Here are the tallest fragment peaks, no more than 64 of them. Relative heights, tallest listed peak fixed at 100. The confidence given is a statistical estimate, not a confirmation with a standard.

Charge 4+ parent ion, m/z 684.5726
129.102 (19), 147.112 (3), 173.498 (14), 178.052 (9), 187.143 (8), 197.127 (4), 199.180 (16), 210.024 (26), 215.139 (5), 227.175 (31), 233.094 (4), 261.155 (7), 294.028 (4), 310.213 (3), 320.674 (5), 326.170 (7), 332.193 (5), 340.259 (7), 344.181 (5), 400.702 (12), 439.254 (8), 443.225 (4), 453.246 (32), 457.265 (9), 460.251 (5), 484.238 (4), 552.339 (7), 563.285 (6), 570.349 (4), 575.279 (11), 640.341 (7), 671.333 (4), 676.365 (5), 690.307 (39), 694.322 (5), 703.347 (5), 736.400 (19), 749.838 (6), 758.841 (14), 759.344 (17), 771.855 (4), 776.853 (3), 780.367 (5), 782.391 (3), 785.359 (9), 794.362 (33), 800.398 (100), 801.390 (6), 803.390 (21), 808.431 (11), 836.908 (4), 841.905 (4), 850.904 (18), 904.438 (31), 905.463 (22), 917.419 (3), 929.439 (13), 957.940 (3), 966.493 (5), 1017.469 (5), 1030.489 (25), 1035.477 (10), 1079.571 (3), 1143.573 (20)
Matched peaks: 147.112 is y1, 261.155 is y2, 332.193 is y3, 460.251 is y4, 575.279 is y5, 690.307 is y6, 803.390 is y7, 904.438 is y8, 1035.477 is y9, 671.333 is b6, 694.322 is b13(2+), 758.841 is b14(2+), 794.362 is b15(2+), 850.904 is b16(2+), 759.344 is b21(3+), 129.102 is y1-H2O, 443.225 is y4-NH3, 1017.469 is y9-H2O, 749.838 is b14-H2O(2+), 785.359 is b15-H2O(2+), 841.905 is b16-H2O(2+), 957.940 is b18-H2O(2+)
Proposed peptides:
* KVEEANKAEEN(+0.98)GSEALMTLDDQANK	90%
Elemental formula: C111H183N31O47S | Calculated mass: 2734.2603 Da | Mass error: +0.4 ppm | Share of listed intensity explained: 36% | Bond coverage: 13 of 24 | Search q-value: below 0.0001 | Protein's organism: Mus musculus | Measured neutral mass: 2734.261 Da

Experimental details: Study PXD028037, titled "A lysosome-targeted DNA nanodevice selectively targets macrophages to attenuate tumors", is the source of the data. The biological source of the sample is Mus musculus. Peptides were generated by digestion with trypsin. Mass spectrometer Orbitrap Fusion Lumos, fragmentation HCD.